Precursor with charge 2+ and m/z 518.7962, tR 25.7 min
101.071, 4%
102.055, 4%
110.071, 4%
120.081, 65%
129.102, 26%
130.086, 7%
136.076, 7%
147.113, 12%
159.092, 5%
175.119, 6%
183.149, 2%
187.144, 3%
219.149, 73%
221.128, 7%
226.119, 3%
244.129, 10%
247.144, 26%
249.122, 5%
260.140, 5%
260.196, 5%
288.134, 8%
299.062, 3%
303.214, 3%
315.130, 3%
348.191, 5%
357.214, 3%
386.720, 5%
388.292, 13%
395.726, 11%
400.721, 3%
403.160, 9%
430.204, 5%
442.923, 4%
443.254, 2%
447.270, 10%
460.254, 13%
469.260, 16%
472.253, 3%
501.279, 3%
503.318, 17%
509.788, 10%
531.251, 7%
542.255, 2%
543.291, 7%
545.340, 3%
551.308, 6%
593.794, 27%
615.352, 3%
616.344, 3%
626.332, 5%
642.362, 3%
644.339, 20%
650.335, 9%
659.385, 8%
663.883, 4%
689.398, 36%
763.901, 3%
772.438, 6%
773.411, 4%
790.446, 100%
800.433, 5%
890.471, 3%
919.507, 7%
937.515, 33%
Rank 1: VFTWDKIK, probability 99%
Theoretical neutral mass: 1035.5753 Da
Mass error: +2.4 ppm
Explained intensity: 76%
Backbone bonds with an ion: 7 of 7
Precursor neutral mass: 1035.578 Da
Order not shown by the fragments: none
Annotation: [(790.446, "y6"), (219.149, "a2"), (120.081, "immonium F"), (689.398, "y5"), (937.515, "y7"), (129.102, "y1-H2O"), (247.144, "b2"), (503.318, "y4"), (469.260, "y7²⁺"), (460.254, "y7-H2O²⁺"), (388.292, "y3"), (147.113, "y1"), (395.726, "y6²⁺"), (509.788, "precursor-H2O²⁺"), (244.129, "internal DK"), (403.160, "internal TWD"), (288.134, "internal TW"), (919.507, "y7-H2O"), (130.086, "y1-NH3"), (221.128, "internal FT-CO"), (543.291, "internal WDKI"), (772.438, "y6-H2O"), (159.092, "immonium W"), (260.140, "internal TW-CO"), (260.196, "y2"), (249.122, "internal FT"), (386.720, "y6-H2O²⁺"), (430.204, "internal WDK"), (348.191, "b3"), (773.411, "y6-NH3"), (357.214, "internal DKI"), (890.471, "b7")]

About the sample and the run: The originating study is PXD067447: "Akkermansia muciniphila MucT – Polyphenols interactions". The biological source of the sample is Akkermansia muciniphila ATCC BAA-835. Sample details: strain: MucT (ATCC BAA-835); material: cells; medium: basal medium; treatment: vehicle control; time: 12 h. The peptides come from proteins digested with trypsin. Peptides were fragmented with HCD and the spectra were recorded on Orbitrap Exploris 480.